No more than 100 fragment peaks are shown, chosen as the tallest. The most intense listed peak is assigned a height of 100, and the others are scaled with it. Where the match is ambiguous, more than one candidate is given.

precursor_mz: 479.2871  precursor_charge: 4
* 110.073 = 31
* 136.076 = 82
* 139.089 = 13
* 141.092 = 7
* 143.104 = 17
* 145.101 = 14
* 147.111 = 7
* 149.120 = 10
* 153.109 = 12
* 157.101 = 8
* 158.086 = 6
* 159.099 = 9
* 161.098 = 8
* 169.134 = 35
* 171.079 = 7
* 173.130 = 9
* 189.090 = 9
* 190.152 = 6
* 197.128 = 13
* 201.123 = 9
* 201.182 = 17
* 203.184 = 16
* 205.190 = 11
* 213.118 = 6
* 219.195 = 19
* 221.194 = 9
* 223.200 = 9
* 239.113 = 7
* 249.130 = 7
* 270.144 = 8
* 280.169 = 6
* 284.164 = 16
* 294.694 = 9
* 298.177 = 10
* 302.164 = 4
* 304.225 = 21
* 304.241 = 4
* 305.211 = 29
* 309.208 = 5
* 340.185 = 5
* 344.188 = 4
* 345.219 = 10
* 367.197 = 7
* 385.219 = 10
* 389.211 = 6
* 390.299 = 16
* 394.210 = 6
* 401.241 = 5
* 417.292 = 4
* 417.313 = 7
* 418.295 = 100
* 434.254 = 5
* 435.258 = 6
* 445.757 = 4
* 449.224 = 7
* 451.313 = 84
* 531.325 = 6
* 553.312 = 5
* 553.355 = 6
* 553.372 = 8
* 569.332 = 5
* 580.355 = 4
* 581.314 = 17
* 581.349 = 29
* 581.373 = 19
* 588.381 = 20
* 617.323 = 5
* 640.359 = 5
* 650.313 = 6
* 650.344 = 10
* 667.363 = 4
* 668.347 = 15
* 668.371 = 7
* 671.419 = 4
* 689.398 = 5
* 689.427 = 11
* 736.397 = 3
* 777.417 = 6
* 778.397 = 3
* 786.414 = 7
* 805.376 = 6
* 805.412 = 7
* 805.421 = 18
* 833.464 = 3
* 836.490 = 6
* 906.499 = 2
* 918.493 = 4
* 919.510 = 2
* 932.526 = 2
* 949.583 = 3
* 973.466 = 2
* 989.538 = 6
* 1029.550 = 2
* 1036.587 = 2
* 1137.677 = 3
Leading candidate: (itraq8)-LYPVTSLFTHK(itraq8)
Posterior probability: 99%
Molecular formula: C77[13C]14H144N20[15N]2O22 | Precursor error: -2.2 ppm | Explained intensity: 43% | Backbone bonds with an ion: 8 of 10 | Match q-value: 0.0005 | Source protein: Rhodanese domain-containing protein (PDPR, A0ABI7W0Z3)
Marked peaks: {"b1": 418.295, "y1": 451.313, "imm. Y": 136.076, "imm. H": 110.073, "intact tag": 305.211, "b2": 581.349, "y2": 588.381, "a1": 390.299, "y3": 689.427, "y3++": 345.219, "PVT internal": 298.177, "y2++": 294.694, "a2": 553.372, "PVT-H2O internal": 280.169, "y4": 836.490, "y7++": 569.332, "VTSL internal": 401.241, "y3-H2O": 671.419, "y7": 1137.677, "y5": 949.583}

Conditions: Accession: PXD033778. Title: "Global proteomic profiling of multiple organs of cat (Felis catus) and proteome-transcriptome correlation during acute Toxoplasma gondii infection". Sample organism: Felis catus. Recorded for this sample: time: 7 days post-infection. Protein cleavage by trypsin. Instrument used: TripleTOF 5600.